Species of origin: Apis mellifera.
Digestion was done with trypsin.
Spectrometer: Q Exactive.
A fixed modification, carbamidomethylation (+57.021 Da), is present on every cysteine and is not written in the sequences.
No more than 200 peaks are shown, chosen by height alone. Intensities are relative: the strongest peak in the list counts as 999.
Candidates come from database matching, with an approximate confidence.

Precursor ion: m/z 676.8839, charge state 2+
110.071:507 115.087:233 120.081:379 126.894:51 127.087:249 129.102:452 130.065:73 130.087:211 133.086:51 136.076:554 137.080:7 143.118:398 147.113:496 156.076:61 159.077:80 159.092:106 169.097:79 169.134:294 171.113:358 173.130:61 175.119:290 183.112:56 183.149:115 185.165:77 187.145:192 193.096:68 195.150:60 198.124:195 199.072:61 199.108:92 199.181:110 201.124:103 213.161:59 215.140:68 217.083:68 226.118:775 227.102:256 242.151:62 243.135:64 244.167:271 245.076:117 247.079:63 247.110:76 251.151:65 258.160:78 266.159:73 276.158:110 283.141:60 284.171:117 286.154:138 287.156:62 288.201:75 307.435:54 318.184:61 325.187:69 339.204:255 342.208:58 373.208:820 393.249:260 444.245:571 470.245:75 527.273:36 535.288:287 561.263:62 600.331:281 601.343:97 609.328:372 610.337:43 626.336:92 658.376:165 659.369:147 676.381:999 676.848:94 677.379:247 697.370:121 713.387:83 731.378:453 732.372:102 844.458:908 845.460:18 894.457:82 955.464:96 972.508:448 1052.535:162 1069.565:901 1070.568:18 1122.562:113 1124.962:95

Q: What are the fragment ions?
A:
- y1+ +K, 147.113
- y2+ +E, 276.158
- y3+ +P, 373.208
- y4+ +A, 444.245
- y6+ +GV, 600.331
- y7+ +M, 731.378
- y8+ +L, 844.458
- y9+ +Q, 972.508
- y10+ +P, 1069.565
- y10++, 535.288
- b2+ +GL, 171.113
- y1-H2O+, 129.102
- y1-NH3+, 130.087
- y10-NH3+, 1052.535
- a2+, 143.118
- internal GVAP, 325.187
- internal LPQ, 339.204
- internal PQLM, 470.245
- internal PQLMGV, 626.336
- y8+ isotope, 845.460
- y10+ isotope, 1070.568

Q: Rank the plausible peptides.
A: GLLPQLMGVAPEK (prob. 99%)

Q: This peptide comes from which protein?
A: Calcium-binding mitochondrial carrier protein Aralar1 isoform X1 (LOC408967, A0A7M7IRS6), residues 445 to 457.

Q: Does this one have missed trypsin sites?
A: Zero.

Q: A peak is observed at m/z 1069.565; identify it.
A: Peak m/z 1069.565 -> y10+: the last 10 residues (PQLMGVAPEK), charge 1+.

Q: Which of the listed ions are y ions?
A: y1, y2, y3, y4, y6, y7, y8, y9 and y10.